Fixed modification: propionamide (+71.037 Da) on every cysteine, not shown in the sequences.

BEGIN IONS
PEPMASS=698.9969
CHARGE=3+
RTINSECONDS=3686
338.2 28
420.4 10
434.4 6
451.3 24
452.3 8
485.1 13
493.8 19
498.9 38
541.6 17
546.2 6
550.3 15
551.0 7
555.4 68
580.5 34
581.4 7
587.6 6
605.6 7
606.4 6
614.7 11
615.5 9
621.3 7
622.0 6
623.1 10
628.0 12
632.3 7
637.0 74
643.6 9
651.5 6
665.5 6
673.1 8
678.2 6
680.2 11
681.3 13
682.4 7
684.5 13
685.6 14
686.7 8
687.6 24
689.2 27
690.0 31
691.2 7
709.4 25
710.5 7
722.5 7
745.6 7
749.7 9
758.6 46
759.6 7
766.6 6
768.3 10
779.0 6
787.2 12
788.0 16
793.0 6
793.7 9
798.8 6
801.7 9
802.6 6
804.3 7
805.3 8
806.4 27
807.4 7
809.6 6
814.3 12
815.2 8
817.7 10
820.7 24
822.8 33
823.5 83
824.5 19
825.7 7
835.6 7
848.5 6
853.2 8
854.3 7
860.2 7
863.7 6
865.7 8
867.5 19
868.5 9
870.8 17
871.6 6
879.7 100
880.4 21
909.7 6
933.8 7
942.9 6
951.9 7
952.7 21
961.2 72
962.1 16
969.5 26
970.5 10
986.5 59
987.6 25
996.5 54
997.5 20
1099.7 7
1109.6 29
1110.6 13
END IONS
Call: DFRGEYVEIYNEELYR (99%)
Mods: none
Mass error: -0.3 ppm
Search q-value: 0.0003
Order taken from the database: D1-Y6
Explained peaks: 338.2 [y2] | 451.3 [y3] | 452.3 [y3 isotope] | 493.8 [y7++] | 498.9 [b8++] | 550.3 [y8++] | 555.4 [b9++] | 580.5 [y4] | 581.4 [y4 isotope] | 628.0 [b10-H2O++] | 637.0 [b10++] | 709.4 [y5] | 710.5 [y5 isotope] | 758.6 [b12++] | 768.3 [b6] | 806.4 [y6-NH3] | 807.4 [y6-NH3 isotope] | 822.8 [b13++] | 823.5 [y6] | 824.5 [y6 isotope] | 867.5 [b7] | 868.5 [b7 isotope] | 879.7 [b14++] | 961.2 [b15++] | 969.5 [y7-NH3] | 970.5 [y7-NH3 isotope] | 986.5 [y7] | 987.6 [y7 isotope] | 996.5 [b8] | 997.5 [b8 isotope] | 1099.7 [y8] | 1109.6 [b9] | 1110.6 [b9 isotope]

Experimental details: For digestion, trypsin was used. Tandem mass spectra were obtained on LTQ Orbitrap Velos by means of CID fragmentation. Fragment tolerance: 0.5 m/z.